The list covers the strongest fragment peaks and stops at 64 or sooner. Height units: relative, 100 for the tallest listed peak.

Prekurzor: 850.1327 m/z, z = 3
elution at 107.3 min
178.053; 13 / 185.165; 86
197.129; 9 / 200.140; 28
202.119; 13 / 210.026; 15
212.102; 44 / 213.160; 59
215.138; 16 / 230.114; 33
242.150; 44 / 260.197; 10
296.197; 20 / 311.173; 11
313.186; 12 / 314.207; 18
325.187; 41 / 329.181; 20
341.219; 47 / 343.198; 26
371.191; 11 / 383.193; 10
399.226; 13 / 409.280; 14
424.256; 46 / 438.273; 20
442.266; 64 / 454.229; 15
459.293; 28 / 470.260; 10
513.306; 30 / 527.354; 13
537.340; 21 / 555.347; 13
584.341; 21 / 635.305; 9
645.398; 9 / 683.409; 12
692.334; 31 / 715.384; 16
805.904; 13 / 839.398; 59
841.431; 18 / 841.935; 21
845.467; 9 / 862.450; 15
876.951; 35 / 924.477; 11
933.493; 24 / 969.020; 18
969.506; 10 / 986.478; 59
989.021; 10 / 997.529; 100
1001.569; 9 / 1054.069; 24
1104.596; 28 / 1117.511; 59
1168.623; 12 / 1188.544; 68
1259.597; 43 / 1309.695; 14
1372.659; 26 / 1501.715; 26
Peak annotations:
ion	m/z
y2 +IK	260.197
y4 +AQ	459.293
y6 +SV	645.398
y8 +AE	845.467
y9 +R	1001.569
y12 +GNH	1309.695
y15++ +TAE	805.904
y16++ +A	841.431
y17++ +A	876.951
y18++ +L	933.493
y19++ +A	969.020
y20++ +G	997.529
y21++ +L	1054.069
y22++ +T	1104.596
y23++ +Q	1168.623
b2 +VL	213.160
b3 +Q	341.219
b4 +T	442.266
b5 +L	555.347
b7 +GA	683.409
y18-H2O++	924.477
y20-NH3++	989.021
b4-H2O	424.256
b5-H2O	537.340
a2	185.165
a5	527.354
internal TL-H2O	197.129
internal QT-CO	202.119
internal QT-H2O	212.102
internal TL	215.138
internal QT	230.114
internal LQ	242.150
internal AQI	313.186
internal LQT-H2O	325.187
internal LQT	343.198
y16++ isotope	841.935
Best hit: VLQTLGALAATAEGNHRAESVAQIK
Est. probability: 0.99
Mods: none | Elemental formula: C109H186N34O36 | Calculated monoisotopic mass: 2547.3769 Da | Explained intensity: 59% | Backbone bonds with an ion: 15 of 24 | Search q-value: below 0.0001 | Protein's organism: Leishmania tarentolae | Residues whose order the peaks leave open: V1-L2, T11-E13, G14-H16, A18-E19, S20-V21, A22-Q23, I24-K25
Looks chimeric with: AKELAAMFFGGSSAASR, charge 2, m/z 850.93; its peaks: b2 200.140, b3 329.181, b5 513.306, b6 584.341, y8 692.334, b7 715.384, y9 839.398, b8 862.450, y11 1117.511, y12 1188.544, y14 1372.659, y15 1501.715

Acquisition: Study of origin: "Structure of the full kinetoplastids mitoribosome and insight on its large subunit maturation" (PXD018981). Species in the dataset: Leishmania tarentolae and Trypanosoma cruzi cruzi. Protein digestion was performed with trypsin. The mass spectrometer used for acquisition was Q Exactive.